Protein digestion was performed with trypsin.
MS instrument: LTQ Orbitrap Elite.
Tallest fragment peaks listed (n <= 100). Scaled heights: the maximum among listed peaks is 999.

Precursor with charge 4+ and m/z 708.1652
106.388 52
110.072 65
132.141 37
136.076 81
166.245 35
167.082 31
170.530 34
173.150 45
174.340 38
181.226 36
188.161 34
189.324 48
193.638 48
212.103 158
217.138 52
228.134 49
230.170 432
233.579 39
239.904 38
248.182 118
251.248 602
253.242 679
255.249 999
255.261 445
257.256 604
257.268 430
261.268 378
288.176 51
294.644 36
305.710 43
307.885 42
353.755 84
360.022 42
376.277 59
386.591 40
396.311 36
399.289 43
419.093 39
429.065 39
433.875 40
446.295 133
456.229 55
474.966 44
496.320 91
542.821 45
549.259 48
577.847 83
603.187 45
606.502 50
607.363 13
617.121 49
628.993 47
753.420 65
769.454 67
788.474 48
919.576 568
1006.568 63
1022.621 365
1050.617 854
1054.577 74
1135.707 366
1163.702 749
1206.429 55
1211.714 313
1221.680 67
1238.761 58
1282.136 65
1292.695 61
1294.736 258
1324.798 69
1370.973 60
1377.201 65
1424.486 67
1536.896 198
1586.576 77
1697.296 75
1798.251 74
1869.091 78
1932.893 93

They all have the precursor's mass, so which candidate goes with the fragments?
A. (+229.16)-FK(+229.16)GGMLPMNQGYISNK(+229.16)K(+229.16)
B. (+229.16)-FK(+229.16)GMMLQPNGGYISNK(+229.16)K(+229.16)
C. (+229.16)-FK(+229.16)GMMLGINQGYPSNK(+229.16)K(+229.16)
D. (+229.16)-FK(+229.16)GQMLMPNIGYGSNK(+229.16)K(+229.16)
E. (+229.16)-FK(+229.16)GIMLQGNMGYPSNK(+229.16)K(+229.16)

D fits best. Ion types: b and y; matched: 1 for A, 4 for B, 1 for C, 10 for D and 1 for E.

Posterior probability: 99%
Labelled peaks: 136.076 = imm Y | 230.170 = whole tag | 376.277 = y1 | 456.229 = internal-LMPN | 496.320 = y5^2 | 577.847 = y6^2 | 753.420 = b9^2 | 919.576 = b4 | 1022.621 = a5 | 1050.617 = b5 | 1135.707 = a6 | 1163.702 = b6 | 1211.714 = y7 | 1294.736 = b7 | 1324.798 = y8